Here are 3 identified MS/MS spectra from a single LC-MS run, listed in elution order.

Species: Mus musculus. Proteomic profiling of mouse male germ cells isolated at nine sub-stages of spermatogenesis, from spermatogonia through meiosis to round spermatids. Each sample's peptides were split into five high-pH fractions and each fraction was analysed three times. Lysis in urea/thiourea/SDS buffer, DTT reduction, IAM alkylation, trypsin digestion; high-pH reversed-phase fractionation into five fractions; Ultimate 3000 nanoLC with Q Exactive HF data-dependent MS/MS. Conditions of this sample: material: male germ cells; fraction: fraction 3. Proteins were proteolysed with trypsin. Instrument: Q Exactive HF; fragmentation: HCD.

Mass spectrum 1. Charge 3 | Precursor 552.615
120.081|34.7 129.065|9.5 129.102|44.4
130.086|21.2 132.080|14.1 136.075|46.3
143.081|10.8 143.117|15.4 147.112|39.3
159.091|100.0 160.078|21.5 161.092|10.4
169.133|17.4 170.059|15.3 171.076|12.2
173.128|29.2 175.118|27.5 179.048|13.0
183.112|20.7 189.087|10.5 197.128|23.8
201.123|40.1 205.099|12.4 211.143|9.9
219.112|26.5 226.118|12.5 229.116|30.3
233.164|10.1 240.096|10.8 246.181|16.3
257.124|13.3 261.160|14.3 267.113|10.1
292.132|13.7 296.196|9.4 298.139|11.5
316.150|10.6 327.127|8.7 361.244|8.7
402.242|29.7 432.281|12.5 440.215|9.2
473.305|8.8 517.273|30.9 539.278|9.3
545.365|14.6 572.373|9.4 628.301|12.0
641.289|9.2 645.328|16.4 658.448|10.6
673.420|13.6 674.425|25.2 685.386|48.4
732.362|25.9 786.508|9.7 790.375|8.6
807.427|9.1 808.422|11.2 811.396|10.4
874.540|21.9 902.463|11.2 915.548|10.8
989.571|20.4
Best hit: DKFSYIGLSQN[Deamidated]NLR
Match confidence: 95%
Other contenders: none found
Peaks accounted for:
120.081|34.7 [immonium F] 129.065|9.5 [n/a] 129.102|44.4 [n/a]
130.086|21.2 [n/a] 132.080|14.1 [n/a] 136.075|46.3 [immonium Y]
143.081|10.8 [n/a] 143.117|15.4 [n/a] 147.112|39.3 [n/a]
159.091|100.0 [n/a] 160.078|21.5 [n/a] 161.092|10.4 [n/a]
169.133|17.4 [n/a] 170.059|15.3 [n/a] 171.076|12.2 [n/a]
173.128|29.2 [n/a] 175.118|27.5 [y1] 179.048|13.0 [n/a]
183.112|20.7 [n/a] 189.087|10.5 [n/a] 197.128|23.8 [n/a]
201.123|40.1 [n/a] 205.099|12.4 [n/a] 211.143|9.9 [n/a]
219.112|26.5 [n/a] 226.118|12.5 [b2-H2O] 229.116|30.3 [n/a]
233.164|10.1 [n/a] 240.096|10.8 [n/a] 246.181|16.3 [n/a]
257.124|13.3 [n/a] 261.160|14.3 [n/a] 267.113|10.1 [n/a]
292.132|13.7 [n/a] 296.196|9.4 [n/a] 298.139|11.5 [n/a]
316.150|10.6 [n/a] 327.127|8.7 [n/a] 361.244|8.7 [n/a]
402.242|29.7 [y3] 432.281|12.5 [n/a] 440.215|9.2 [n/a]
473.305|8.8 [n/a] 517.273|30.9 [y4] 539.278|9.3 [n/a]
545.365|14.6 [n/a] 572.373|9.4 [n/a] 628.301|12.0 [y5-NH3]
641.289|9.2 [b5] 645.328|16.4 [y5] 658.448|10.6 [n/a]
673.420|13.6 [n/a] 674.425|25.2 [n/a] 685.386|48.4 [n/a]
732.362|25.9 [y6] 786.508|9.7 [n/a] 790.375|8.6 [n/a]
807.427|9.1 [n/a] 808.422|11.2 [n/a] 811.396|10.4 [b7]
874.540|21.9 [n/a] 902.463|11.2 [y8] 915.548|10.8 [n/a]
989.571|20.4 [n/a]

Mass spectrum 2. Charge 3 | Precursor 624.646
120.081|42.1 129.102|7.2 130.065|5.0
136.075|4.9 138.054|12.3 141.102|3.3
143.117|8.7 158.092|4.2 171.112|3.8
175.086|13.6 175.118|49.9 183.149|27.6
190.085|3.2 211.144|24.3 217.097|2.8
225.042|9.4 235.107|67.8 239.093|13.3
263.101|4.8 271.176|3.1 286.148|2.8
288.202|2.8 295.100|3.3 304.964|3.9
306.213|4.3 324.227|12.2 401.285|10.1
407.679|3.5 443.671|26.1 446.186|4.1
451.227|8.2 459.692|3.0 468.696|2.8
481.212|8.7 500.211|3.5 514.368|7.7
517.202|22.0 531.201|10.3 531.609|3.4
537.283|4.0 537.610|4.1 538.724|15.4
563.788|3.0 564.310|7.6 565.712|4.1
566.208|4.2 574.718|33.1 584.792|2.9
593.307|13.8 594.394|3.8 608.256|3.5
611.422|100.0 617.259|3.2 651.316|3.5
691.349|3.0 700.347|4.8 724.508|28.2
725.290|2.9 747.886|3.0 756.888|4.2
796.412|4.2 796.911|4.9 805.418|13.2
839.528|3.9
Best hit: DFPLVDGHNDLPLLLR + a calcium ion in place of two protons (+37.947 Da) (site open)
Match confidence: 90%
Other contenders: none found
Peaks accounted for:
120.081|42.1 [immonium F] 129.102|7.2 [n/a] 130.065|5.0 [n/a]
136.075|4.9 [n/a] 138.054|12.3 [n/a] 141.102|3.3 [n/a]
143.117|8.7 [n/a] 158.092|4.2 [y1-NH3] 171.112|3.8 [n/a]
175.086|13.6 [n/a] 175.118|49.9 [y1] 183.149|27.6 [internal-PL-CO]
190.085|3.2 [n/a] 211.144|24.3 [internal-PL] 217.097|2.8 [n/a]
225.042|9.4 [n/a] 235.107|67.8 [a2] 239.093|13.3 [n/a]
263.101|4.8 [b2] 271.176|3.1 [y2-NH3] 286.148|2.8 [n/a]
288.202|2.8 [y2] 295.100|3.3 [n/a] 304.964|3.9 [n/a]
306.213|4.3 [y5^2] 324.227|12.2 [internal-LPL] 401.285|10.1 [y3]
407.679|3.5 [n/a] 443.671|26.1 [n/a] 446.186|4.1 [n/a]
451.227|8.2 [n/a] 459.692|3.0 [n/a] 468.696|2.8 [n/a]
481.212|8.7 [n/a] 500.211|3.5 [n/a] 514.368|7.7 [y4]
517.202|22.0 [b9^2] 531.201|10.3 [n/a] 531.609|3.4 [n/a]
537.283|4.0 [y14^3] 537.610|4.1 [n/a] 538.724|15.4 [n/a]
563.788|3.0 [n/a] 564.310|7.6 [n/a] 565.712|4.1 [b10-H2O^2]
566.208|4.2 [b10-NH3^2] 574.718|33.1 [b10^2] 584.792|2.9 [n/a]
593.307|13.8 [n/a] 594.394|3.8 [y5-NH3] 608.256|3.5 [n/a]
611.422|100.0 [y5] 617.259|3.2 [n/a] 651.316|3.5 [n/a]
691.349|3.0 [y12-H2O^2] 700.347|4.8 [y12^2] 724.508|28.2 [y6]
725.290|2.9 [b6] 747.886|3.0 [y13-H2O^2] 756.888|4.2 [y13^2]
796.412|4.2 [y14-H2O^2] 796.911|4.9 [y14-NH3^2] 805.418|13.2 [y14^2]
839.528|3.9 [y7]

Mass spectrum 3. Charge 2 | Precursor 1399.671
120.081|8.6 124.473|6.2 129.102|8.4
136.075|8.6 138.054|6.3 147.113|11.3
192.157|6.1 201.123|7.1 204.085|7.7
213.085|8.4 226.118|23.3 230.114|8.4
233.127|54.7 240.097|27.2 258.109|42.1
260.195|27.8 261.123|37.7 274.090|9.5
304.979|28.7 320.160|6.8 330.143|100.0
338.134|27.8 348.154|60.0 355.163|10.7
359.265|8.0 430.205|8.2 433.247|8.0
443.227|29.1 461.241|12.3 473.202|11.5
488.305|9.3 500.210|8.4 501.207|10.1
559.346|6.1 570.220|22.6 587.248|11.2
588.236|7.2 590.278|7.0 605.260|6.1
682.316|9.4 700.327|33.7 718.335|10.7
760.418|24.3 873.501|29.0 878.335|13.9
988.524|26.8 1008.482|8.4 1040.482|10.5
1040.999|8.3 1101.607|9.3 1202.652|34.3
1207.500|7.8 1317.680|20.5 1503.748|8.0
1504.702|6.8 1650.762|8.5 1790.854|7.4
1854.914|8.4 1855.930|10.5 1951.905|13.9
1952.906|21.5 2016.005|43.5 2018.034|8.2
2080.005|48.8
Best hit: QEPYSLPQGFM[Oxidation]WDTLDLSNAEVLK as its M+1 isotope
Match confidence: 99%
Other contenders: none found
Peaks accounted for:
120.081|8.6 [immonium F] 124.473|6.2 [n/a] 129.102|8.4 [y1-H2O]
136.075|8.6 [immonium Y] 138.054|6.3 [n/a] 147.113|11.3 [y1]
192.157|6.1 [n/a] 201.123|7.1 [internal-SL] 204.085|7.7 [n/a]
213.085|8.4 [n/a] 226.118|23.3 [internal-PQ] 230.114|8.4 [a2]
233.127|54.7 [internal-PY-CO] 240.097|27.2 [b2-H2O] 258.109|42.1 [b2]
260.195|27.8 [y2] 261.123|37.7 [internal-PY] 274.090|9.5 [n/a]
304.979|28.7 [n/a] 320.160|6.8 [n/a] 330.143|100.0 [internal-PYS-H2O]
338.134|27.8 [b3-NH3] 348.154|60.0 [internal-PYS] 355.163|10.7 [b3]
359.265|8.0 [y3] 430.205|8.2 [internal-PQGF] 433.247|8.0 [n/a]
443.227|29.1 [n/a] 461.241|12.3 [internal-PYSL] 473.202|11.5 [n/a]
488.305|9.3 [y4] 500.210|8.4 [b4-H2O] 501.207|10.1 [b4-NH3]
559.346|6.1 [y5] 570.220|22.6 [n/a] 587.248|11.2 [b5-H2O]
588.236|7.2 [b5-NH3] 590.278|7.0 [n/a] 605.260|6.1 [b5]
682.316|9.4 [n/a] 700.327|33.7 [b6-H2O] 718.335|10.7 [b6]
760.418|24.3 [y7] 873.501|29.0 [y8] 878.335|13.9 [n/a]
988.524|26.8 [y9] 1008.482|8.4 [n/a] 1040.482|10.5 [n/a]
1040.999|8.3 [n/a] 1101.607|9.3 [y10] 1202.652|34.3 [y11]
1207.500|7.8 [n/a] 1317.680|20.5 [y12] 1503.748|8.0 [y13]
1504.702|6.8 [n/a] 1650.762|8.5 [n/a] 1790.854|7.4 [n/a]
1854.914|8.4 [y16] 1855.930|10.5 [y16 isotope] 1951.905|13.9 [n/a]
1952.906|21.5 [n/a] 2016.005|43.5 [y18-CH4SO] 2018.034|8.2 [n/a]
2080.005|48.8 [y18]